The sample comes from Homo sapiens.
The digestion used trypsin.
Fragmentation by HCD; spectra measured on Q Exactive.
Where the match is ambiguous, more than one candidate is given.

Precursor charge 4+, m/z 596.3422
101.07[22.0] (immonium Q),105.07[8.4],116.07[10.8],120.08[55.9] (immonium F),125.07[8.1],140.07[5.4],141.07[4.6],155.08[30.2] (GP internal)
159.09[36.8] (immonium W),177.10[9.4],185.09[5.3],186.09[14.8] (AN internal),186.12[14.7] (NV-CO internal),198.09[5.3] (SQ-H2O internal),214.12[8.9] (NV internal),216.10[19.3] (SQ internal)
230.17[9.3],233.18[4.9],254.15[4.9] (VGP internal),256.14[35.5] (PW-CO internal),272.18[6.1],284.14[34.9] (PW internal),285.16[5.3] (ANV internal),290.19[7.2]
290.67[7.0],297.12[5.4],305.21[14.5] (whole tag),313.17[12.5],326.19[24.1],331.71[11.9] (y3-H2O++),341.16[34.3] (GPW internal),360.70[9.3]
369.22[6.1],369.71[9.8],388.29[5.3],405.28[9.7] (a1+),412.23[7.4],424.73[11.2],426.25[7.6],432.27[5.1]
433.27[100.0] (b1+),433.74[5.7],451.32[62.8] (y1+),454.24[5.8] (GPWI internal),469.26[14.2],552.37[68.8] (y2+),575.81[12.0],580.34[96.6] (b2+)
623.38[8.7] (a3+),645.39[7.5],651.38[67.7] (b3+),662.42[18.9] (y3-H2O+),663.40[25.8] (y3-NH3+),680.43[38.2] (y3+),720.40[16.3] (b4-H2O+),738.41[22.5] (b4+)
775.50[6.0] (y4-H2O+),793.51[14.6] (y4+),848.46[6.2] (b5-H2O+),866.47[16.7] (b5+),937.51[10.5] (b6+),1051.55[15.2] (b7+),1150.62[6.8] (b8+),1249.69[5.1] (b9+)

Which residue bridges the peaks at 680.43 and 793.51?
The separation is 113.08, consistent with leucine or isoleucine (L/I) at residue mass 113.08.

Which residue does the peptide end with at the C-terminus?
Lysine, written K.

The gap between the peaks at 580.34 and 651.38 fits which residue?
It works out to 71.04, which fits alanine (A) (residue mass 71.04).

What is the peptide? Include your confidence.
{"(tmtpro)-QFASQANVVGPWIQTK(tmtpro)": "very high"}

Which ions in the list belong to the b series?
b1, b2, b3, b4, b5, b6, b7, b8 and b9.

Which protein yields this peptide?
Alpha-actinin-4 (ACTN4, O43707), residues 653 to 668.

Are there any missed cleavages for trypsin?
None.